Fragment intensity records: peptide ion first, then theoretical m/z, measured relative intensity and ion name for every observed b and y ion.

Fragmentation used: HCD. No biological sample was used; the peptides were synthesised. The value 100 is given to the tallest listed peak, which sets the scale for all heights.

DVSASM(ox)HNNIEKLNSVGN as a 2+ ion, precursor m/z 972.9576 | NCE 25
190.082,8 [y2]
215.103,12 [b2]
376.183,17 [y4]
490.226,19 [y5]
603.310,22 [y6]
731.405,27 [y7]
743.359,13 [y13 2+]
744.298,14 [b7]
785.370,58 [b14 2+]
786.875,27 [y14 2+]
828.886,42 [b15 2+]
858.341,13 [b8]
860.447,27 [y8]
865.910,53 [y16 2+]
878.420,100 [b16 2+]
906.931,68 [b17 2+]
915.444,83 [y17 2+]
1085.468,45 [b10]
1214.511,43 [b11]
1338.676,13 [y12]
1455.690,14 [b13]

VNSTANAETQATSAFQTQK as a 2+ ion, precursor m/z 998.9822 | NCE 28
147.113,13 [y1]
214.119,22 [b2]
301.151,18 [b3]
376.219,34 [y3]
473.235,10 [b5]
504.278,37 [y4]
587.278,9 [b6]
651.346,50 [y5]
658.315,27 [b7]
722.383,24 [y6]
787.358,14 [b8]
809.415,46 [y7]
892.427,25 [y17 2+]
910.463,67 [y8]
981.500,100 [y9]
1016.464,10 [b10]
1087.501,11 [b11]
1109.559,41 [y10]
1210.606,100 [y11]
1339.649,91 [y12]
1410.686,47 [y13]
1524.729,53 [y14]
1595.766,31 [y15]

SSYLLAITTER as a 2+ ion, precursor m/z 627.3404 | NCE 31
175.071,4 [b2]
175.119,8 [y1]
304.162,3 [y2]
338.135,35 [b3]
402.235,1 [y7 2+]
405.209,9 [y3]
451.219,17 [b4]
506.257,30 [y4]
564.303,4 [b5]
619.341,43 [y5]
635.340,4 [b6]
690.378,100 [y6]
803.462,93 [y7]
916.546,32 [y8]
1079.609,9 [y9]

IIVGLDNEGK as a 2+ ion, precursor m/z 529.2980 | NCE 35
147.113,22 [y1]
204.134,15 [y2]
227.175,67 [b2]
326.244,2 [b3]
333.177,6 [y3]
416.214,4 [y8 2+]
447.220,19 [y4]
472.756,3 [y9 2+]
562.247,15 [y5]
675.331,12 [y6]
732.352,62 [y7]
831.421,100 [y8]
944.505,9 [y9]

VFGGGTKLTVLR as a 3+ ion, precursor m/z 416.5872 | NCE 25
175.119,3 [y1]
244.663,1 [y4 2+]
247.144,5 [b2]
288.203,1 [y2]
301.205,1 [y5 2+]
304.166,1 [b3]
365.253,1 [y6 2+]
387.271,2 [y3]
415.777,1 [y7 2+]
444.287,2 [y8 2+]
472.798,6 [y9 2+]
488.319,7 [y4]
501.309,100 [y10 2+]
519.256,1 [b6]
574.843,62 [y11 2+]
601.403,8 [y5]
647.351,1 [b7]
729.498,3 [y6]
760.435,1 [b8]
830.546,1 [y7]
861.483,1 [b9]
887.567,1 [y8]
944.589,1 [y9]
1001.610,1 [y10]

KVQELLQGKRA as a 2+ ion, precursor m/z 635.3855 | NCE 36
228.171,10 [b2]
431.272,11 [y4]
512.811,9 [b9 2+]
559.331,24 [y5]
672.415,28 [y6]
785.499,35 [y7]
914.542,48 [y8]
1042.600,100 [y9]
1141.669,47 [y10]

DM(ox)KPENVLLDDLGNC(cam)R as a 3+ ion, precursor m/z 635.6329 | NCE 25
175.119,4 [y1]
263.070,6 [b2]
310.153,4 [y5 2+]
335.150,4 [y2]
366.155,3 [b6 2+]
391.165,4 [b3]
415.689,46 [b7 2+]
449.193,13 [y3]
472.231,50 [b8 2+]
481.722,13 [y8 2+]
506.214,100 [y4]
528.773,14 [b9 2+]
538.264,7 [y9 2+]
586.287,9 [b10 2+]
619.298,47 [y5]
643.800,24 [b11 2+]
644.819,6 [y11 2+]
700.342,4 [b12 2+]
709.341,10 [y12 2+]
731.303,16 [b6]
734.325,29 [y6]
830.371,69 [b7]
849.352,93 [y7]
895.432,4 [y15 2+]
943.455,46 [b8]
962.436,65 [y8]
1056.539,5 [b9]
1075.520,13 [y9]
1286.593,10 [b11]
1288.631,8 [y11]
1417.674,4 [y12]

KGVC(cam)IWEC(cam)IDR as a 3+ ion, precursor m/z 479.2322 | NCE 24
175.119,11 [y1]
202.119,1 [y3 2+]
223.115,1 [b4 2+]
279.657,1 [b5 2+]
282.134,16 [y4 2+]
285.192,5 [b3]
290.146,22 [y2]
346.655,4 [y5 2+]
372.697,22 [b6 2+]
403.230,34 [y3]
437.218,5 [b7 2+]
439.695,10 [y6 2+]
445.223,27 [b4]
496.237,1 [y7 2+]
517.233,1 [b8 2+]
558.307,96 [b5]
563.261,100 [y4]
576.252,1 [y8 2+]
692.303,78 [y5]
744.386,38 [b6]
873.429,15 [b7]
878.383,17 [y6]
1033.459,3 [b8]

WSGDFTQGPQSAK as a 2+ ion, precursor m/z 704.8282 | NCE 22
147.113,18 [y1]
218.150,14 [y2]
274.119,45 [b2]
305.182,30 [y3]
331.140,4 [b3]
433.241,2 [y4]
446.167,26 [b4]
482.248,4 [y9 2+]
530.293,22 [y5]
568.273,11 [y11 2+]
587.315,100 [y6]
593.235,20 [b5]
611.789,15 [y12 2+]
694.283,13 [b6]
715.373,50 [y7]
816.421,68 [y8]
822.342,24 [b7]
879.363,6 [b8]
963.489,40 [y9]
1078.516,15 [y10]
1104.474,8 [b10]
1135.538,84 [y11]
1191.506,6 [b11]
1222.570,39 [y12]
1262.544,7 [b12]

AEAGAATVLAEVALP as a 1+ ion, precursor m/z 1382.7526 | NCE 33
272.124,25 [b3]
329.146,18 [b4]
400.183,48 [b5]
471.220,44 [b6]
572.267,52 [b7]
671.336,66 [b8]
784.420,100 [b9]
855.457,44 [b10]
984.500,51 [b11]

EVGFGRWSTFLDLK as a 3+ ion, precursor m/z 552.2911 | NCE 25
147.113,3 [y1]
229.118,10 [b2]
244.658,1 [y4 2+]
260.197,21 [y2]
286.140,1 [b3]
318.192,4 [y5 2+]
368.716,3 [y6 2+]
375.224,4 [y3]
412.232,1 [y7 2+]
488.308,10 [y4]
505.271,1 [y8 2+]
583.322,3 [y9 2+]
584.283,2 [b10 2+]
611.833,81 [y10 2+]
635.376,14 [y5]
640.825,1 [b11 2+]
685.367,10 [y11 2+]
713.878,100 [y12 2+]
736.424,11 [y6]
763.412,3 [y13 2+]
823.456,5 [y7]
1009.535,1 [y8]
1167.558,3 [b10]
1280.642,1 [b11]

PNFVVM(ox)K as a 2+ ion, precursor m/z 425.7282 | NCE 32
147.113,30 [y1]
212.103,100 [b2]
294.148,82 [y2]
359.171,50 [b3]
393.217,75 [y3]
458.240,27 [b4]
492.285,26 [y4]
557.308,8 [b5]
639.353,25 [y5]
753.396,31 [y6]